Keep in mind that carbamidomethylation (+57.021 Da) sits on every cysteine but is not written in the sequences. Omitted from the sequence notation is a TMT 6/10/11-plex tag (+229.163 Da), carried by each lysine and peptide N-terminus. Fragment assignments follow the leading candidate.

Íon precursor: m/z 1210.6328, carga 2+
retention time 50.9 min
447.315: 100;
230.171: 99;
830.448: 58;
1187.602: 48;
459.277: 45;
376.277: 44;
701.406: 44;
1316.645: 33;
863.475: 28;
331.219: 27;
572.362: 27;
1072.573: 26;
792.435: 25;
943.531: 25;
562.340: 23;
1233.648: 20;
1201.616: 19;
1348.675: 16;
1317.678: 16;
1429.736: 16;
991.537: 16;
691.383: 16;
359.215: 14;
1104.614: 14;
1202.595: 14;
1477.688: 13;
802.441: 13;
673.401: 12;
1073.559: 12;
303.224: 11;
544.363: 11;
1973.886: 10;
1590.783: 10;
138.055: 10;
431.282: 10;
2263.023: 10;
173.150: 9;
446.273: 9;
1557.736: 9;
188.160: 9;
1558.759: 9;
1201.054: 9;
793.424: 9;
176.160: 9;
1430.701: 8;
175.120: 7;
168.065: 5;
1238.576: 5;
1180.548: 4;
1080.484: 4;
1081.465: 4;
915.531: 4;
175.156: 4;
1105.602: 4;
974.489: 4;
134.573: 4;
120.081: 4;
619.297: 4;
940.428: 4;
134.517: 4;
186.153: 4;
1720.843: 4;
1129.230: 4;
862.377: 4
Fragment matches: 230.171: intact tag, 303.224: a1, 331.219: b1, 376.277: y1, 431.282: a2, 447.315: y2, 459.277: b2, 544.363: a3, 562.340: y3, 572.362: b3, 691.383: y4, 701.406: b4, 792.435: y5, 830.448: b5, 863.475: y6, 915.531: a6, 943.531: b6, 991.537: y7, 1072.573: b7, 1104.614: y8, 1187.602: b8, 1201.616: prec-H2O^2, 1233.648: y9, 1316.645: b9, 1348.675: y10, 1429.736: b10
Possible identities:
1) TQLEELEDELQATEDAK (confident)
Calculated monoisotopic mass: 2419.2372 Da
Mass error: +5.7 ppm
Intensity explained: 74%
Backbone bonds with an ion: 16 of 16
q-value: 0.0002
Neutral mass: 2419.251 Da
Residues whose order the peaks leave open: none

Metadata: Sample origin: Homo sapiens. Recorded for this sample: run type: fraction series; material: synovial tissue; mixed groups: rheumatoid arthritis pools and osteoarthritis pools; extract: high pH reversed-phase peptide fraction. Proteins were subjected to digestion with trypsin. Tandem mass spectra were obtained on Q Exactive by means of HCD fragmentation.